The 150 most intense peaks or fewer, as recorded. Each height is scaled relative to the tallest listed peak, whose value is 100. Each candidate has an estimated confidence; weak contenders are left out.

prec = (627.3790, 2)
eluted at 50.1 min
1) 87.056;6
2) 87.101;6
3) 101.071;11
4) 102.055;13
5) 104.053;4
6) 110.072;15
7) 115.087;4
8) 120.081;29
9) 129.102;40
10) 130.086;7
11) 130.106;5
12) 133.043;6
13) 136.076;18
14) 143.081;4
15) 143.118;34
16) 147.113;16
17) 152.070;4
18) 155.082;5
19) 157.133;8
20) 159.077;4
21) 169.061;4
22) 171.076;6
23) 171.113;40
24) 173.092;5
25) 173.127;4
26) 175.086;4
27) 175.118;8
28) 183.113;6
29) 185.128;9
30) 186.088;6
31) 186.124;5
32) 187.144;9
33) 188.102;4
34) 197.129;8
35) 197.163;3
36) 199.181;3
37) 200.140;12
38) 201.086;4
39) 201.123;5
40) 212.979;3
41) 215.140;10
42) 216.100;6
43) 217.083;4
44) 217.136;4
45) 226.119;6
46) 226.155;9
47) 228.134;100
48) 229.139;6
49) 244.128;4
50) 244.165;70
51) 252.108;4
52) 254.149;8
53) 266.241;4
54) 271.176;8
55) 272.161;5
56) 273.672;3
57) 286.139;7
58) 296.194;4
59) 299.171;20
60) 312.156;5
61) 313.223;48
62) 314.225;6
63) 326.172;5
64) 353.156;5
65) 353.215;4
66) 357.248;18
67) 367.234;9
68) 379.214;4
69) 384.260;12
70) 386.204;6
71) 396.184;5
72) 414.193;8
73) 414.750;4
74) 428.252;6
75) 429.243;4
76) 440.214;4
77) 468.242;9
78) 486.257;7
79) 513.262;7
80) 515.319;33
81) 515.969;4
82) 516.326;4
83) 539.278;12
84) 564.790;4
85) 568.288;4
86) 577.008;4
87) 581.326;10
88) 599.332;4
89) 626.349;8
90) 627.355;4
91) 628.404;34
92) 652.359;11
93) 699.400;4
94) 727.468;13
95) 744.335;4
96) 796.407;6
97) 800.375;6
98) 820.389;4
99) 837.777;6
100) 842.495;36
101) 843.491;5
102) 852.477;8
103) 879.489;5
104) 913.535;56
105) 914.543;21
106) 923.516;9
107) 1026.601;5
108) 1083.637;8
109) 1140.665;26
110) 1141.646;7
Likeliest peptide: LGGLADVIGTLPK
ID confidence: near certain, 99%
Lower-ranked matches: none
Mods: none | Chemical formula: C57H100N14O17 | Calculated mass: 1252.7391 Da | Mass error: +3.5 ppm | Source protein: Glycogen synthase (glgA, B0M9V8) | Protein's organism: Anaerostipes caccae | Observed mass: 1252.743 Da | Order not shown by the fragments: V7-I8, G9-T10
Marked peaks: 129.102: y1-H2O+ | 130.086: y1-NH3+ | 130.106: y1-H2O+ isotope | 143.118: a2+ | 147.113: y1+ | 157.133: int LA-CO | 159.077: int GT | 171.113: b2+ | 185.128: int LA | 187.144: int TL-CO | 197.129: int TL-H2O | 200.140: a3+ | 215.140: int TL | 226.155: y2-H2O+ | 228.134: b3+ | 229.139: b3+ isotope | 244.165: y2+ | 254.149: int IGT-H2O | 272.161: int IGT | 286.139: int ADV | 299.171: int GGLA | 357.248: y3+ | 515.319: y5+ | 516.326: y5+ isotope | 727.468: y7+ | 842.495: y8+ | 879.489: b10-H2O+ | 913.535: y9+ | 914.543: y9+ isotope | 1083.637: y11+ | 1140.665: y12+

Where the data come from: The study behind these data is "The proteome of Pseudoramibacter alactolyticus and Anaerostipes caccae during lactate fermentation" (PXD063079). Species listed for the study: Anaerostipes caccae and Pseudoramibacter alactolyticus. Sample details: material: cells; time: mid-exponential phase. Digestion enzyme: trypsin. Instrument = Q Exactive; fragmentation = HCD.